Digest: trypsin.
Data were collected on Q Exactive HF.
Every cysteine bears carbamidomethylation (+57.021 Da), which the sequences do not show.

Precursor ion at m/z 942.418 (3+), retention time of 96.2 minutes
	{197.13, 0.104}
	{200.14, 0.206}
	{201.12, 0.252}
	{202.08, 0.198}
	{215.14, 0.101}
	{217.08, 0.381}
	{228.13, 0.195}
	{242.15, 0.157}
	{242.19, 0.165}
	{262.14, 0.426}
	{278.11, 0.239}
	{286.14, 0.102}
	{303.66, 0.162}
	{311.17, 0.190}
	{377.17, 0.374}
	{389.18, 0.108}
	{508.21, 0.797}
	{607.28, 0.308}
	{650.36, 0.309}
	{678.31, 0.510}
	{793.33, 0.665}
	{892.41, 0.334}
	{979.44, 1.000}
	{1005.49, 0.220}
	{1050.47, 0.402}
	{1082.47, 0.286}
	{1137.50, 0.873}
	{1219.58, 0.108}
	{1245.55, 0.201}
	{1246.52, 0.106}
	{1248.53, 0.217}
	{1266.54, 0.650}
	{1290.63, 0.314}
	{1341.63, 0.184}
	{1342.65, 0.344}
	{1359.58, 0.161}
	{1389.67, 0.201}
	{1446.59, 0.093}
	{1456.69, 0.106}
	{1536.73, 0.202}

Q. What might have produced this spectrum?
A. IKSFDTGDSMYNSLESASVDAVMDDK, confident, 99%

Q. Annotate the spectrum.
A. 262.14 y_2; 377.17 y_3; 508.21 y_4; 607.28 y_5; 678.31 y_6; 793.33 y_7; 892.41 y_8; 979.44 y_9; 1050.47 y_10; 1137.50 y_11; 1266.54 y_12; 242.19 b_2; 1082.47 b_10; 1245.55 b_11; 1359.58 b_12; 1248.53 y_12-18; 201.12 int SL; 202.08 int NS; 217.08 int DT; 278.11 int YN; 286.14 int VDA

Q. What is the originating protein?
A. ABC transporter substrate-binding protein/permease (IGS65_004085, A0AAX1K5A2), residues 158 to 183.

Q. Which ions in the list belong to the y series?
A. y2, y3, y4, y5, y6, y7, y8, y9, y10, y11 and y12.

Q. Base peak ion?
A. The ion at m/z 979.44 is y_9, corresponding to the last 9 residues (SVDAVMDDK), charge 1+.

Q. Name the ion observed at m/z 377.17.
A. mz=377.17; ion=y_3; description=the last 3 residues (DDK), charge 1+